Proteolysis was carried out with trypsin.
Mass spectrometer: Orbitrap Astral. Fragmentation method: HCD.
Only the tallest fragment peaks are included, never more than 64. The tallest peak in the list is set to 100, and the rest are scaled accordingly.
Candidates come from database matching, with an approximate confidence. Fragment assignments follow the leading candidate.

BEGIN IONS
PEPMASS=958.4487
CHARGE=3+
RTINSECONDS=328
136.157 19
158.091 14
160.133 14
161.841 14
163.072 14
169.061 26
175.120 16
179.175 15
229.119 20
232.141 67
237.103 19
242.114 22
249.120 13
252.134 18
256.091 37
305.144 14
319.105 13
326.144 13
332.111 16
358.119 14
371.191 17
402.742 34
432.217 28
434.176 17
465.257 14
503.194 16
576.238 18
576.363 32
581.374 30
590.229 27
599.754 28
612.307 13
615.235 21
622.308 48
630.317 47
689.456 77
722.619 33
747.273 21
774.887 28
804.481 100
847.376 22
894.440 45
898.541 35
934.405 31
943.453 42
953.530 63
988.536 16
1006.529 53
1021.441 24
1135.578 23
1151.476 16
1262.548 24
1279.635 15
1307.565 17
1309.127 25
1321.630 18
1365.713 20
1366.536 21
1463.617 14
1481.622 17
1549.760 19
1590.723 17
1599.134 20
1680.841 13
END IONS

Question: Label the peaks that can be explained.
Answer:
y1: 175.12
y2: 232.14
y4: 432.22
y6: 630.32
y8: 847.38
y9: 934.41
y10: 1021.44
y13: 1307.57
y15: 1481.62
b3: 576.36
b4: 689.46
b5: 804.48
b7: 1006.53
b8: 1135.58
b10: 1279.64
y1-17: 158.09
y6-18: 612.31
y15-18: 1463.62
b7-18: 988.54
int. SDE: 332.11

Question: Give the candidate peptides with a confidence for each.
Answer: (+304.21)-GTLLDSDEGSLSSGTQSSGC(+57.02)PTAEGR, probability 99%

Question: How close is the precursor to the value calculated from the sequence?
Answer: The calculated m/z comes out at 958.4512, for an error of -2.6 ppm.

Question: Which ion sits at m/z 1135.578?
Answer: What appears at m/z 1135.578 is b8, namely the first 8 residues (GTLLDSDE), charge 1+.